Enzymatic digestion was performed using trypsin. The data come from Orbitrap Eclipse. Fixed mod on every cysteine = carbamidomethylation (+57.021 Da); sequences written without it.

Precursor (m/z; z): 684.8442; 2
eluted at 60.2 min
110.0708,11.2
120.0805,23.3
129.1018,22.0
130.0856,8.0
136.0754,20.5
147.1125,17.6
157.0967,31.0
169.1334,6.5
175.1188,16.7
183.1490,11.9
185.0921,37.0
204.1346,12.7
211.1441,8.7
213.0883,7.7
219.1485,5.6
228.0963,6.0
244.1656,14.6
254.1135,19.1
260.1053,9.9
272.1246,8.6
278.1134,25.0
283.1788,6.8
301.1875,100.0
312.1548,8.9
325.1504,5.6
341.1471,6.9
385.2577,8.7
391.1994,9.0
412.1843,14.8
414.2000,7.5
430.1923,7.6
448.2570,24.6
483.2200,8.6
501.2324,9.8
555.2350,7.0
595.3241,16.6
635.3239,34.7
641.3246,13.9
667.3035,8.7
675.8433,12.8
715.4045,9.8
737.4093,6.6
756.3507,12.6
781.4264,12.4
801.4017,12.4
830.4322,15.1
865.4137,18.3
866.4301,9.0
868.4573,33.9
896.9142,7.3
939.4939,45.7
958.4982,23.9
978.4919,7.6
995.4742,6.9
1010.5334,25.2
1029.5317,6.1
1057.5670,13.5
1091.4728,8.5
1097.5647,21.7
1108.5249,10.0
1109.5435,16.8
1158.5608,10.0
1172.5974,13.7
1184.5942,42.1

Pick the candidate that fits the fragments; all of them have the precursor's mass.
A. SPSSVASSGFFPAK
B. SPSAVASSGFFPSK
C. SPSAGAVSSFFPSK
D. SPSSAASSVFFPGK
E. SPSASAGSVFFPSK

Option D, SPSSAASSVFFPGK.

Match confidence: high
Matched peaks: 120.0805: immonium F | 129.1018: y1-H2O | 130.0856: y1-NH3 | 147.1125: y1 | 157.0967: a2 | 185.0921: b2 | 204.1346: y2 | 254.1135: b3-H2O | 272.1246: b3 | 283.1788: y3-H2O | 301.1875: y3 | 341.1471: b4-H2O | 412.1843: b5-H2O | 414.2000: int(PSSAA) | 430.1923: b5 | 448.2570: y4 | 483.2200: b6-H2O | 501.2324: b6 | 595.3241: y5 | 641.3246: y13^2+ | 675.8433: precursor-H2O^2+ | 756.3507: b9-H2O | 781.4264: y7 | 868.4573: y8 | 939.4939: y9 | 1010.5334: y10 | 1097.5647: y11 | 1184.5942: y12